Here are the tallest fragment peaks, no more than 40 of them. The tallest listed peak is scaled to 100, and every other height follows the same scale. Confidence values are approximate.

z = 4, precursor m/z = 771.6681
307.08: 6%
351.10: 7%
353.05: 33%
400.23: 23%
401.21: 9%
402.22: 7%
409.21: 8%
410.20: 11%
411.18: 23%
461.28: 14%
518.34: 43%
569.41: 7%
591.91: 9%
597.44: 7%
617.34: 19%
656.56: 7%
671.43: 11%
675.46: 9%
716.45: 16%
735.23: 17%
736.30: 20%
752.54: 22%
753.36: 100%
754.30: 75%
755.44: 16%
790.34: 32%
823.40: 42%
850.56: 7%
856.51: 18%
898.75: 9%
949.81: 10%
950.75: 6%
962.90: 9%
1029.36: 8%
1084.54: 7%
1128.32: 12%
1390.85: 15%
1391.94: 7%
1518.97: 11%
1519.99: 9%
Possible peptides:
#1 VVM(ox)ASDLLALTM(ox)LKPPGELGADIVVGSAQR (strong)
PTMs: oxidation on M3 and oxidation on M12
Elemental formula: C134H231N35O43S2
Matched intensity: 29%
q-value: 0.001
Order not shown by the fragments: M3-A9, L10-L13, P16-E18, L19-D22, S27-R30
Fragment matches:
400.23 b4-NH3
461.28 y4
518.34 y5
617.34 y6
716.45 y7
735.23 y15²⁺
949.81 b18²⁺
962.90 y28³⁺
1084.54 y21²⁺
1128.32 b22²⁺
1390.85 b13
1391.94 b13+i
1518.97 b14
1519.99 b14+i

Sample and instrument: Source organism: Populus tremula x Populus alba. Sample conditions: strain: INRA 717-1B4; material: leaf; extract: chitin bead affinity pull-down, SDS-PAGE gel slice in-gel tryptic digest. Protease: trypsin. The mass spectrometer was LTQ Orbitrap Velos. The fragment scans are low resolution (about ±0.5 m/z).